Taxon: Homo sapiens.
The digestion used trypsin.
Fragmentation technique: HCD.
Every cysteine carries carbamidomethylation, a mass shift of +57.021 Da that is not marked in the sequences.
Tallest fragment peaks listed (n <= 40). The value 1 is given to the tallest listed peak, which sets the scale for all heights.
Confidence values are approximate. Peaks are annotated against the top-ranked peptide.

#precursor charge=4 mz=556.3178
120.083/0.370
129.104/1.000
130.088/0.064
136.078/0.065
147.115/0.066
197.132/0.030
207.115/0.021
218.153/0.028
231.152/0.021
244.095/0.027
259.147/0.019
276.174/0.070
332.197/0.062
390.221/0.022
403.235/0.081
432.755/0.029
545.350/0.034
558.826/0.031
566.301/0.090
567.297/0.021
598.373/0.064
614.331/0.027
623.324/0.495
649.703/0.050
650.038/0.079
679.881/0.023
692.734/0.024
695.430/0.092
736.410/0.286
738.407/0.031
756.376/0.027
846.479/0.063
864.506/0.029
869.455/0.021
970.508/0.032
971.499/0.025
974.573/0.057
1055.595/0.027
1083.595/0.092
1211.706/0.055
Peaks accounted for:
147.115,y(1)
218.153,y(2)
332.197,y(3)
403.235,y(4)
566.301,y(5)
623.324,y(6)
736.410,y(7)
864.506,y(8)
432.755,y(8)^2
649.703,y(17)^3
276.174,b(2)
390.221,b(3)
679.881,b(11)^2
129.104,y(1)-H2O
130.088,y(1)-NH3
259.147,b(2)-NH3
244.095,internal NE
120.083,immonium F
136.078,immonium Y
650.038,y(17)^3 iso1
Peptide matches:
#1 FKNELERNITIKLGYANAK (0.99)
Modified residues: none
Calculated mass: 2221.2219 Da
Error: +9.1 ppm